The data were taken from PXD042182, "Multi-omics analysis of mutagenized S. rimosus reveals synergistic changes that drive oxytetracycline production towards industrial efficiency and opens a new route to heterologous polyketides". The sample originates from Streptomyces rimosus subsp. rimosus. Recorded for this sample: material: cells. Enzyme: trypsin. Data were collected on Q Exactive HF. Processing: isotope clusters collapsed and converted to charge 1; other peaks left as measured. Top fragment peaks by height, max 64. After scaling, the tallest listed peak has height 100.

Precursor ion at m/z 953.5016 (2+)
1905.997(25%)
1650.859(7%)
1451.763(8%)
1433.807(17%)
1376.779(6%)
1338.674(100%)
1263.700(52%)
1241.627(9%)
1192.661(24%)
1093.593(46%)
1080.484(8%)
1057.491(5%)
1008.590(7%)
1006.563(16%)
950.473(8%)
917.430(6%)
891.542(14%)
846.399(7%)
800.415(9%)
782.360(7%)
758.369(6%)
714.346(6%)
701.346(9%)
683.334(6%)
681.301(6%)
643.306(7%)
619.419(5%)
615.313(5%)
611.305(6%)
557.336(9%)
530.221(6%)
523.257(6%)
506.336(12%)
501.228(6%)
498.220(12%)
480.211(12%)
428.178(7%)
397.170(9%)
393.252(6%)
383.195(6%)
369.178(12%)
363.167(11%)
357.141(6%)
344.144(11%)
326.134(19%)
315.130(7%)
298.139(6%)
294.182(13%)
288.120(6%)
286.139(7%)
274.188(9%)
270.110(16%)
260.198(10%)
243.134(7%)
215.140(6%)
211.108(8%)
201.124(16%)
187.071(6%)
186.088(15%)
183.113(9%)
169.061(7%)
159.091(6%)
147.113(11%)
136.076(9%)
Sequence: GQESAGIAVSN(+0.98)GSQILVFK (99%)
Molecular formula: C83H136N22O29
Monoisotopic mass: 1904.9844 Da
Cleavages seen: 13 of 18
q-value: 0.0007
Protein: Amidophosphoribosyltransferase (purF, A0ABY3Z4F9)
Protein positions: 50-68
Species: Streptomyces rimosus
Precursor neutral mass: 1904.989 Da
Peaks accounted for: 147.113 = y(1), 169.061 = b(2)-17, 186.088 = b(2), 270.110 = internal ESA-18, 288.120 = internal ESA, 294.182 = y(2), 315.130 = b(3), 393.252 = y(3), 506.336 = y(4), 530.221 = b(6), 615.313 = a(7), 619.419 = y(5), 643.306 = b(7), 714.346 = b(8), 1006.563 = y(9), 1093.593 = y(10), 1192.661 = y(11), 1263.700 = y(12), 1376.779 = y(13), 1433.807 = y(14), 1905.997 = precursor